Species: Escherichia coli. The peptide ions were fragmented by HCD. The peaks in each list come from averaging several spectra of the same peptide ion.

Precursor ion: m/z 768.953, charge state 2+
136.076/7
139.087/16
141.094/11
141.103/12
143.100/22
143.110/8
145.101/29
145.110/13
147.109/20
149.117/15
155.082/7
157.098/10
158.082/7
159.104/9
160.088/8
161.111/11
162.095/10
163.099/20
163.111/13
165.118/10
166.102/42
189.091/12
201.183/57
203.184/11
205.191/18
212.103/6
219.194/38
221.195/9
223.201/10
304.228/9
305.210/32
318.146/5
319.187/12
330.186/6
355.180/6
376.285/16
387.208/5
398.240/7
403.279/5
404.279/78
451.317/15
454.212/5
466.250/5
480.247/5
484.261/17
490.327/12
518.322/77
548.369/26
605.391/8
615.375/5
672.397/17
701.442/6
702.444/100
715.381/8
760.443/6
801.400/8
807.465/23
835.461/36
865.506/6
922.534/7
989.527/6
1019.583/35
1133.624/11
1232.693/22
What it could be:
- (itraq8)-VNPGYPGPK(itraq8) [0.99]
Modifications: an iTRAQ 8-plex tag on the N-terminus and an iTRAQ 8-plex tag on K9; Monoisotopic mass: 1535.8921 Da; Matched intensity: 49%; Protein's organism: Escherichia coli; Stretches of unproven order: none
Fragment assignments:
- y4, 702.444
- b1, 404.279
- b2, 518.322
- b5, 835.461
- y7, 1019.583
- intact tag, 305.210
- y2, 548.369
- a5, 807.465
- b4, 672.397
- a1, 376.285
- y1, 451.317
- a2, 490.327
- y8, 1133.624
- y3, 605.391
- imm. Y, 136.076
- internal PG, 155.082
- y6, 922.534
- y5, 865.506
- internal NP, 212.103
- b7, 989.527
- prec-NH3++, 760.443
- b3, 615.375
- internal PGY, 318.146